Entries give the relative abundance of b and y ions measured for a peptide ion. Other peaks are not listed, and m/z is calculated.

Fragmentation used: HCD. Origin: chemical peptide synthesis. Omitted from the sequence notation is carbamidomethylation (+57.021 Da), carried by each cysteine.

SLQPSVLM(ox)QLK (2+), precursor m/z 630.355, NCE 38
147.11	246	y1
201.12	999	b2
260.20	203	y2
329.18	188	b3
388.26	275	y3
426.23	14	b4
466.27	145	y8^2
535.29	478	y4
648.37	565	y5
747.44	159	y6
834.48	304	y7
931.53	854	y8

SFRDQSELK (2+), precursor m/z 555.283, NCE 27
147.11	599	y1
260.20	799	y2
506.24	200	b4
850.37	999	b7
963.45	599	b8

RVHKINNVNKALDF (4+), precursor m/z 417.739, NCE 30
166.09	999	y1
261.17	152	b4^2
281.11	203	y2
317.71	237	b5^2
374.73	220	b6^2
393.24	390	b3
425.59	119	b11^3
431.75	288	b7^2
463.28	51	b12^3
481.29	203	b8^2
501.62	169	b13^3
521.33	119	b4
538.31	254	b9^2
593.33	186	y5
602.36	102	b10^2
637.88	186	b11^2
707.37	288	y6

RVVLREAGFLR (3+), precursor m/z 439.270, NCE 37
175.12	951	y1
218.14	24	y3^2
256.18	144	b2
282.17	12	y5^2
288.20	180	y2
312.72	217	b5^2
355.25	505	b3
377.24	48	b6^2
412.76	36	b7^2
424.74	48	y7^2
435.27	120	y3
441.27	470	b8^2
468.33	385	b4
481.28	108	y8^2
492.29	999	y4
514.80	578	b9^2
530.82	421	y9^2
563.33	650	y5
571.35	156	b10^2
580.35	638	y10^2
692.37	493	y6
848.47	24	y7
881.53	24	b8
1028.60	24	b9

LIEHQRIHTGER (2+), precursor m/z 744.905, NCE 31
175.12	789	y1
227.18	70	b2
361.18	50	y3
462.23	110	y4
493.28	90	b4
498.77	60	y8^2
564.82	60	b9^2
567.30	999	y9^2
593.33	100	b10^2
599.29	170	y5
631.82	150	y10^2
657.85	110	b11^2
712.37	220	y6
777.44	160	b6
890.52	70	b7
1027.58	160	b8
1314.69	559	b11

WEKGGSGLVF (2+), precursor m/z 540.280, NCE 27
166.09	579	y1
265.15	280	y2
316.13	40	b2
408.21	180	b8^2
457.74	60	b9^2
558.27	20	b5
645.30	20	b6
702.32	120	b7
764.43	90	y8
815.40	999	b8
893.47	40	y9
914.47	340	b9

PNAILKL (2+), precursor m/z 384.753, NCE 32
132.10	180	y1
212.10	480	b2
260.20	539	y2
283.14	999	b3
319.21	30	b6^2
373.28	270	y3
396.22	460	b4
486.36	50	y4
509.31	60	b5
557.40	90	y5
637.40	30	b6
671.45	160	y6

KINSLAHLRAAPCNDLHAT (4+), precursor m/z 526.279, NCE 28
120.07	200	y1
191.10	266	y2
242.19	33	b2
328.16	233	y3
382.72	133	b7^2
392.57	333	b11^3
424.92	166	b12^3
441.25	366	y4
443.26	100	b4
464.20	200	y8^2
478.27	233	b13^3
492.58	200	y13^3
516.28	166	b14^3
554.62	999	b15^3
556.27	200	y5
582.96	67	y16^3
588.35	733	b11^2
592.32	67	b16^3
613.29	100	y11^2
620.98	366	y17^3
627.38	133	b6
636.88	67	b12^2
638.00	233	b17^3
658.67	333	y18^3
669.83	233	y12^2
670.32	500	y6
716.90	166	b13^2
738.36	200	y13^2
773.88	133	y14^2
830.35	67	y7
831.43	333	b15^2
873.94	67	y16^2
887.97	166	b16^2
927.40	67	y8

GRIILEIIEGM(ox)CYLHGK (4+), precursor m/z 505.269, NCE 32
147.11	70	y1
204.13	260	y2
214.13	50	b2
327.21	90	b3
341.19	260	y3
341.72	40	b6^2
389.19	10	y6^2
440.30	380	b4
454.28	110	y4
462.71	30	y7^2
491.22	220	y8^2
553.38	300	b5
555.74	200	y9^2
602.32	10	y15^3
612.28	240	y10^2
617.34	100	y5
668.82	60	y11^2
682.42	999	b6
777.37	160	y6
795.51	330	b7
908.59	30	b8
924.41	10	y7
981.43	160	y8
1110.47	110	y9

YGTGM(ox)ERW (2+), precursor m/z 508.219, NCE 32
205.10	150	y1
221.09	460	b2
319.14	20	y4^2
322.14	60	b3
347.65	30	y5^2
361.20	90	y2
379.16	20	b4
398.18	100	y6^2
406.17	50	b7^2
490.24	220	y3
637.28	170	y4
694.30	619	y5
795.35	470	y6
811.34	40	b7
852.37	999	y7

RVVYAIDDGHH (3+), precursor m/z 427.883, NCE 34
156.08	480	y1
233.10	20	y4^2
256.18	50	b2
290.61	10	y5^2
293.14	40	y2
347.15	10	y6^2
350.16	130	y3
355.25	400	b3
465.18	140	y4
518.31	669	b4
580.21	420	y5
589.35	999	b5
693.30	70	y6
702.43	30	b6
764.33	30	y7

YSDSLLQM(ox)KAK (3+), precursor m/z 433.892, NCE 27
147.11	80	y1
218.15	60	y2
251.10	110	b2
311.17	20	y5^2
346.24	50	y3
366.13	20	b3
367.72	90	y6^2
424.26	80	y7^2
453.16	30	b4
467.77	290	y8^2
493.28	240	y4
525.29	420	y9^2
566.25	30	b5
568.80	999	y10^2
621.34	240	y5
734.42	230	y6
847.51	50	y7
934.54	40	y8

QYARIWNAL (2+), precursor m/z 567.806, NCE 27
132.10	999	y1
159.09	333	immonium W
203.14	999	y2
466.74	666	b7^2
502.26	999	b8^2
818.43	666	b6
843.48	999	y7
932.47	999	b7
1003.51	333	b8